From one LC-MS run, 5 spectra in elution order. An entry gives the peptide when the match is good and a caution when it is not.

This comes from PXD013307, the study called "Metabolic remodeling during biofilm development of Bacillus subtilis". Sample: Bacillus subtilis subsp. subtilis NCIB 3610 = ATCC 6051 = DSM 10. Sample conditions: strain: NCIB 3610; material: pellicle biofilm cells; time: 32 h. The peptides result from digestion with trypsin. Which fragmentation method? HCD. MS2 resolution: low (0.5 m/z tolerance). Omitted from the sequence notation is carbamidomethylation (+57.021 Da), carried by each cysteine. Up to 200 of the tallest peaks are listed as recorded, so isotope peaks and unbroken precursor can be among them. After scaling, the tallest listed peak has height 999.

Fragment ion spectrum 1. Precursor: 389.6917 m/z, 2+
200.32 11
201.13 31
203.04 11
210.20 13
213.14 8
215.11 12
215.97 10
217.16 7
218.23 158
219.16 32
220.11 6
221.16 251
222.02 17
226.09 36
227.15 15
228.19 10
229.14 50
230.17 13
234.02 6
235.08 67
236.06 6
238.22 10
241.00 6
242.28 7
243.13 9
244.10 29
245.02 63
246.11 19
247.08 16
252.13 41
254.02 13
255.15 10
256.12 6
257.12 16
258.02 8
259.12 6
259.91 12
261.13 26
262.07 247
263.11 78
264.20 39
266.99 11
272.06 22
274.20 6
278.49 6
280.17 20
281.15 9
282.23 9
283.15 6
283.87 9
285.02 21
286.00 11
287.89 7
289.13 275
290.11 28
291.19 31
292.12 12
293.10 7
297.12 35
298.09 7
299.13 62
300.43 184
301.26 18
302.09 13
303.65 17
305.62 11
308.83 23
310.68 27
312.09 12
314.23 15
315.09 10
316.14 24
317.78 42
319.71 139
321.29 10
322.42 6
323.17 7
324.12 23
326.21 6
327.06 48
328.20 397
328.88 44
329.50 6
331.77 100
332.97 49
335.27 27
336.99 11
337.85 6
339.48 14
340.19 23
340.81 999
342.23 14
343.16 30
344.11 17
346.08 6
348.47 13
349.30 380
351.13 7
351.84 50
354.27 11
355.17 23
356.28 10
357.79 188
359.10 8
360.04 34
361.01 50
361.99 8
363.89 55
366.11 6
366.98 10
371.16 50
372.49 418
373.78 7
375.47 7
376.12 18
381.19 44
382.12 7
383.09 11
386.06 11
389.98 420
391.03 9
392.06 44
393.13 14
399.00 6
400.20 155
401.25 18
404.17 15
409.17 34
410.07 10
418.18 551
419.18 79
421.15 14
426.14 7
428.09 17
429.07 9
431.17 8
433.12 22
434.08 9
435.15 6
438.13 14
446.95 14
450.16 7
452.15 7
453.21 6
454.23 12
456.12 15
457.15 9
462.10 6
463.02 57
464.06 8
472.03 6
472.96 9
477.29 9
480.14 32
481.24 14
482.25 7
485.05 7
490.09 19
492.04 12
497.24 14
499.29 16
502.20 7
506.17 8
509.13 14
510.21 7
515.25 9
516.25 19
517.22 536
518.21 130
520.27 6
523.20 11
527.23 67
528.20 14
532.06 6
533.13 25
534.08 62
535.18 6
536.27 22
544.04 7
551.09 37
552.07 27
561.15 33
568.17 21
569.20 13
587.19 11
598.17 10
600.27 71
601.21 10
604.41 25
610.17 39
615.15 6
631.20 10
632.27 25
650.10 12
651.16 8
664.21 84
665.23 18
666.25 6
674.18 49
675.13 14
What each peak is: 218.23 [y2], 289.13 [y3], 418.18 [y4], 517.22 [y5], 664.21 [y6], 262.07 [b2], 361.01 [b3], 561.15 [b5], 632.27 [b6], 400.20 [y4-H2O], 244.10 [b2-H2O], 245.02 [b2-NH3], 343.16 [b3-H2O], 361.99 [b3 isotope], 401.25 [y4-H2O isotope], 419.18 [y4 isotope], 518.21 [y5 isotope], 665.23 [y6 isotope]
Best hit: NM(+15.99)VEAAK
Assignment confidence: 99%
Elemental formula: C31H55N9O12S | Theoretical neutral mass: 777.3691 Da | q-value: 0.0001

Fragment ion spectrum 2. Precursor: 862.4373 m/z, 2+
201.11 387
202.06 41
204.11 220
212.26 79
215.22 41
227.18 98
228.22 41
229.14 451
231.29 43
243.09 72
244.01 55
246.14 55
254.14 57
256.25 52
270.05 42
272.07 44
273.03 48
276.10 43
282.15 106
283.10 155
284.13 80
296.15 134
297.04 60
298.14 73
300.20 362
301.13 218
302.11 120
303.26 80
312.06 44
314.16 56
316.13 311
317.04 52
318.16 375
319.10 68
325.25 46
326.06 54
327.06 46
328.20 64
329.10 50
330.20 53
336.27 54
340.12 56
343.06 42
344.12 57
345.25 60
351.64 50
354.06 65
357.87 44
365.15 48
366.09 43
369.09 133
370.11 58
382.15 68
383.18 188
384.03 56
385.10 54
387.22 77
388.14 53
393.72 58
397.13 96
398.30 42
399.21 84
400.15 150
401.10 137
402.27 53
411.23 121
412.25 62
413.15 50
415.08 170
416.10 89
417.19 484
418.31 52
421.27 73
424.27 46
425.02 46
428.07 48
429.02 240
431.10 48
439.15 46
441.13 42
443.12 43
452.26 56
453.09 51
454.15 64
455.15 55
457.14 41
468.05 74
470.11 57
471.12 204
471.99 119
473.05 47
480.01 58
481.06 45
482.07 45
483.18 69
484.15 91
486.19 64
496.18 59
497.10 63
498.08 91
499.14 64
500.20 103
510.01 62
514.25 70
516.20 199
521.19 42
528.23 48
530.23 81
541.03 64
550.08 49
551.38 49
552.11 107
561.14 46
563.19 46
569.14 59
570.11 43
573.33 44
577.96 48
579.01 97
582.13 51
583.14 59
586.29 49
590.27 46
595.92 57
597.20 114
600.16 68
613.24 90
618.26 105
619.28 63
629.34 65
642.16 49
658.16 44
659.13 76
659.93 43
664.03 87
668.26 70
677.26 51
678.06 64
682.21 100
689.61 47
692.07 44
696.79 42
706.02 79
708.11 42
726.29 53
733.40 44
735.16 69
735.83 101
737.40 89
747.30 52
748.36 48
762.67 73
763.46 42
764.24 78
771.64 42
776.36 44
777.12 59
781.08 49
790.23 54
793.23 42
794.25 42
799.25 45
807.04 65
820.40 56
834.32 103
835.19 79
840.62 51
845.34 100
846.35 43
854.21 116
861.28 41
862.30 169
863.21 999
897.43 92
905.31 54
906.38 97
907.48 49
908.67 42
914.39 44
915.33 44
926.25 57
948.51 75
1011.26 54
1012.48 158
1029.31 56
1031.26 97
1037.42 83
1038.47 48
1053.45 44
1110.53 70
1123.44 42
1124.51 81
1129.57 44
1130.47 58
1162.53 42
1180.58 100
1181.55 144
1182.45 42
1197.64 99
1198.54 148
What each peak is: 471.12 [y4], 747.30 [y6], 834.32 [y7], 1123.44 [y10], 1180.58 [y11], 201.11 [b2], 314.16 [b3], 443.12 [b4], 1124.51 [b11], 296.15 [b3-H2O]
Best hit: LSLETGSMASFEPARK
Assignment confidence: 90%
Elemental formula: C74H122N20O25S | Theoretical neutral mass: 1722.8611 Da | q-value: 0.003

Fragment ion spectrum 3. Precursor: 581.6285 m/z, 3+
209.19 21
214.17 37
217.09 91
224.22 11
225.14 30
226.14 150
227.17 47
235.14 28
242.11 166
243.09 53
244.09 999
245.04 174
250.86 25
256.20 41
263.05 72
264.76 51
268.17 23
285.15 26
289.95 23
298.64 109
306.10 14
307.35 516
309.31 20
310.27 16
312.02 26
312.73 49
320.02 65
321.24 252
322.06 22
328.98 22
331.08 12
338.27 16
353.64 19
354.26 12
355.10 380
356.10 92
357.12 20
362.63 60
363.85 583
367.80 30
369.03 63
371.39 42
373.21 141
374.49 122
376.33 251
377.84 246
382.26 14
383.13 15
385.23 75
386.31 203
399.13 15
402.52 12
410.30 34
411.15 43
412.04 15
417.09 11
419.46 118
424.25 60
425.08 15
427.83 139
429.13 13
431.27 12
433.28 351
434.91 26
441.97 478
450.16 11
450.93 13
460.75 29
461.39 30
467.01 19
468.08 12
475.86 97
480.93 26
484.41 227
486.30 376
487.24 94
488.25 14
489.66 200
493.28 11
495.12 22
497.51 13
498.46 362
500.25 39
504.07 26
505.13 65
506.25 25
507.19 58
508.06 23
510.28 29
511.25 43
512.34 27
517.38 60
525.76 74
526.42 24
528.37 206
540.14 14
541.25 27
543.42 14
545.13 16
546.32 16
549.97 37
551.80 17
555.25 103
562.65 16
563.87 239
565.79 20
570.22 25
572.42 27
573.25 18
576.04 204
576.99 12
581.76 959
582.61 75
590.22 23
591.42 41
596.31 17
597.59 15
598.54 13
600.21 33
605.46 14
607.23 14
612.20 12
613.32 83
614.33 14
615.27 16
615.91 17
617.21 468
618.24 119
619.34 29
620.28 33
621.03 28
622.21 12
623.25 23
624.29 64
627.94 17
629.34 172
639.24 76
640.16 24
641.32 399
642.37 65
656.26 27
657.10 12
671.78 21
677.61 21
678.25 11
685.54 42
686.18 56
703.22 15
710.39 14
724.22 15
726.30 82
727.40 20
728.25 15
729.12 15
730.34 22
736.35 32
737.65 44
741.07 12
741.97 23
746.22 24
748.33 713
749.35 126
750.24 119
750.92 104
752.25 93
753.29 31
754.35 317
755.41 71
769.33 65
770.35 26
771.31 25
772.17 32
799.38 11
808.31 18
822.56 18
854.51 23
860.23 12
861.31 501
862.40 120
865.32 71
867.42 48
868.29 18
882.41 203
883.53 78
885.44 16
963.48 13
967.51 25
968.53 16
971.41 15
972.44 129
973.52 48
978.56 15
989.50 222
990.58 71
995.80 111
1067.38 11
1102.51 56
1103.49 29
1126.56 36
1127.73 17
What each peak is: 748.33 [y6], 861.31 [y7], 989.50 [y8], 641.32 [b5], 754.35 [b6], 377.84 [b6^2+], 882.41 [b7], 441.97 [b7^2+], 498.46 [b8^2+], 726.30 [a6], 642.37 [b5 isotope], 749.35 [y6 isotope], 755.41 [b6 isotope], 862.40 [y7 isotope], 883.53 [b7 isotope], 990.58 [y8 isotope]
Best hit: YTDNM(+15.99)IQLFHLFGK
Assignment confidence: 60%

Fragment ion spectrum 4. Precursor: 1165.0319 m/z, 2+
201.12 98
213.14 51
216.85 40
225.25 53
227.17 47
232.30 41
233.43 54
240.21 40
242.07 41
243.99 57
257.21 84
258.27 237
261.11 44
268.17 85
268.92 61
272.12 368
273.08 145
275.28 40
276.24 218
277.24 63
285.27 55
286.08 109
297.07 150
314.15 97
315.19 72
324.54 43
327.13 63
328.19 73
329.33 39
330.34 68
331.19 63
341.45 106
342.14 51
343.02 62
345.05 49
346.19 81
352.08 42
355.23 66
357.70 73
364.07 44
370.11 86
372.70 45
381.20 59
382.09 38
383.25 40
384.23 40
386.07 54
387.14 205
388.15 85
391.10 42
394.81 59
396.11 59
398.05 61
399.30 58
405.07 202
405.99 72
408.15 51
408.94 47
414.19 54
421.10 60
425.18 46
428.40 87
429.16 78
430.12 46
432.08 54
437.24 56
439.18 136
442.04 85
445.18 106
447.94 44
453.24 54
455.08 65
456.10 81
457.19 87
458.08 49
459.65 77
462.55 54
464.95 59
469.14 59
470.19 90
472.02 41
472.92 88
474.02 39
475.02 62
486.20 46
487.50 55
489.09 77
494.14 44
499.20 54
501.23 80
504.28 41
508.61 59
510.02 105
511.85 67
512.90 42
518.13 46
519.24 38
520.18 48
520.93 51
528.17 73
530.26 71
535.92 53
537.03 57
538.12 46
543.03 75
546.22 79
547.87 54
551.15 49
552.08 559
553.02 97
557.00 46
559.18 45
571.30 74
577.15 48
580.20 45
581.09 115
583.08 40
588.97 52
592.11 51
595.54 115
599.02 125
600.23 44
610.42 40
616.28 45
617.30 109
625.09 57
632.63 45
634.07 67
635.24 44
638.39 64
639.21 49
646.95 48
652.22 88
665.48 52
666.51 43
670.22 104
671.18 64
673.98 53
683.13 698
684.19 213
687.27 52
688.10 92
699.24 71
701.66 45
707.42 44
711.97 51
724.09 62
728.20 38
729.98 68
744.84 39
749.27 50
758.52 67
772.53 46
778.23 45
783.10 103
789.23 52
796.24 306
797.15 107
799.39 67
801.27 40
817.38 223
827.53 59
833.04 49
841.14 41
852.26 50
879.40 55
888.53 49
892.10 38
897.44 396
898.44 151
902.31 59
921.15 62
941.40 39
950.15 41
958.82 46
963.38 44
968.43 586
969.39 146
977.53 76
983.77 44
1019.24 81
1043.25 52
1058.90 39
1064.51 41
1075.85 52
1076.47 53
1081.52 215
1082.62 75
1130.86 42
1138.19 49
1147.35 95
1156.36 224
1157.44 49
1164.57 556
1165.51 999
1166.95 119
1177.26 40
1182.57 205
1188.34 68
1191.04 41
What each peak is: 276.24 [y2], 405.07 [y3], 552.08 [y4], 683.13 [y5], 796.24 [y6], 897.44 [y7], 968.43 [y8], 1081.52 [y9], 1182.57 [y10], 272.12 [b3], 386.07 [b5], 530.26 [b7], 617.30 [b8], 688.10 [b9], 817.38 [b10], 1019.24 [b12], 1147.35 [b13], 455.08 [b6-H2O], 670.22 [b9-H2O], 799.39 [b10-H2O], 243.99 [a3], 445.18 [a6], 1156.36 [prec-H2O^2+], 405.99 [y3 isotope], 553.02 [y4 isotope], 684.19 [y5 isotope], 797.15 [y6 isotope], 898.44 [y7 isotope], 969.39 [y8 isotope], 1082.62 [y9 isotope]
Best hit: AAEGGSGSAESDQTLATLMFEEK
Assignment confidence: 99%
Elemental formula: C96H153N25O40S | Theoretical neutral mass: 2328.0427 Da | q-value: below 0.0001

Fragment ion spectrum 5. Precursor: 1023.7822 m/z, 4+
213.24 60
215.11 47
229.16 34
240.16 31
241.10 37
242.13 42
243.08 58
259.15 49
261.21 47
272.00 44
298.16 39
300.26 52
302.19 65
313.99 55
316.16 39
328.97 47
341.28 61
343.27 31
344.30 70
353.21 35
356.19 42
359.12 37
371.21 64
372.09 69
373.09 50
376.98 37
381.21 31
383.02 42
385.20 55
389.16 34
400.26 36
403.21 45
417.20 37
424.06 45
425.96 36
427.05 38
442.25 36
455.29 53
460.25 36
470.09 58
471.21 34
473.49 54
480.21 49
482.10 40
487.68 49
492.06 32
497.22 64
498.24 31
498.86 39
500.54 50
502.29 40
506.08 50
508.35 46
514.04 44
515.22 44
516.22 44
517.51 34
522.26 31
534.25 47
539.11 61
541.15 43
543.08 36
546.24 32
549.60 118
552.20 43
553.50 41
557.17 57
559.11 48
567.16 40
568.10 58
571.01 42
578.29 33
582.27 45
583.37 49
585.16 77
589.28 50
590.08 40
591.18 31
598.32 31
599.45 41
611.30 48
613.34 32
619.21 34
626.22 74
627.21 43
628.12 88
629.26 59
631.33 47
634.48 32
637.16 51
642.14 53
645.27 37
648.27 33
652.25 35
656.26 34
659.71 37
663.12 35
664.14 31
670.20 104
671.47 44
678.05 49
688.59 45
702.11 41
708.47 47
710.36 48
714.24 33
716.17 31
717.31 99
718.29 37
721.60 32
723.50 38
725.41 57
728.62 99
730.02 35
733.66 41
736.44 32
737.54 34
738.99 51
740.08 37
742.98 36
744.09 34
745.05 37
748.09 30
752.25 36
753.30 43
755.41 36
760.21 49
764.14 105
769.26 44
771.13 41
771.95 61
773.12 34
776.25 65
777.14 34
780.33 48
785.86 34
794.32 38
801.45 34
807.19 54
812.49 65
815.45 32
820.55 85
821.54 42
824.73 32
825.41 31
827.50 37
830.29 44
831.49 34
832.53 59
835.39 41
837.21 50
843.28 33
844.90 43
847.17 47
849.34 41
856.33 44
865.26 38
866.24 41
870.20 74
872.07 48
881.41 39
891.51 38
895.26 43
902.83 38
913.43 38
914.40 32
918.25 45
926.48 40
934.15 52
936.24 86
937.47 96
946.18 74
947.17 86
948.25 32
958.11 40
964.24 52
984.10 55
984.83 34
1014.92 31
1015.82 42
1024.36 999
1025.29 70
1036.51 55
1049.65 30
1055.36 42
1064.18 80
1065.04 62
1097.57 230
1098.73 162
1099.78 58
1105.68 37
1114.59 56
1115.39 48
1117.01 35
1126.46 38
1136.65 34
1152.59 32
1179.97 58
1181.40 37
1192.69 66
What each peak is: 492.06 [y4], 589.28 [y5], 717.31 [y6], 1097.57 [y10], 728.62 [y14^2+], 764.14 [y15^2+], 820.55 [y16^2+], 870.20 [y17^2+], 1064.18 [y20^2+], 243.08 [b2], 534.25 [b4], 648.27 [b6], 776.25 [b7], 946.18 [b9], 718.29 [y6 isotope], 777.14 [b7 isotope], 1098.73 [y10 isotope]
Best hit: LEQYGGQAVSSIEELMETCDIVIATTGVPGLIKPAFVR
Assignment confidence: 99%
Elemental formula: C181H295N45O58S2 | Theoretical neutral mass: 4091.0959 Da | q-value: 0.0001